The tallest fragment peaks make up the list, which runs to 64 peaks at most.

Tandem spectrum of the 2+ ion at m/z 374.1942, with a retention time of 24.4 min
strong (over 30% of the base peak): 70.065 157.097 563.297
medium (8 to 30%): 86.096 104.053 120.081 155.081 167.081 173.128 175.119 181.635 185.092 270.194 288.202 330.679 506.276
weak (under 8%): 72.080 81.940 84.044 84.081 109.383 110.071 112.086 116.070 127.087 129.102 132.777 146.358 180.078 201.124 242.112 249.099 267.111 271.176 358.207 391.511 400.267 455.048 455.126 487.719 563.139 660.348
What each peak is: y1 at 175.119; y2 at 288.202; y4 at 506.276; y5 at 563.297; y6 at 660.348; y6²⁺ at 330.679; b2 at 185.092; b3 at 242.112; y2-H2O at 270.194; y2-NH3 at 271.176; y3-NH3 at 358.207; b2-H2O at 167.081; a2 at 157.097; int PG-CO at 127.087; int PG at 155.081; int SL-CO at 173.128; int SL at 201.124; Imm-P at 70.065; Imm-L/I at 86.096; Imm-M at 104.053; Imm-R-NH3 at 112.086
Putative peptide: SPGMSLR
Probability correct: 95%
Calculated monoisotopic mass: 746.3745 Da
Precursor error: -0.9 ppm
Matched intensity: 79%
Backbone bonds with an ion: 5 of 6
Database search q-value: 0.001
Measured neutral mass: 746.374 Da

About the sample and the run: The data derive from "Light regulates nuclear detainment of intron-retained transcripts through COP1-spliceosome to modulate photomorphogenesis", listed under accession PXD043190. The sample under study is from Arabidopsis thaliana. Experimental condition: genotype: DCS2 overexpression (YFP tag); treatment: immunoprecipitation bait DCS2 (YFP tag). Proteolysis was carried out with trypsin. The fragmentation method was HCD, and the measurements were made on Orbitrap Fusion.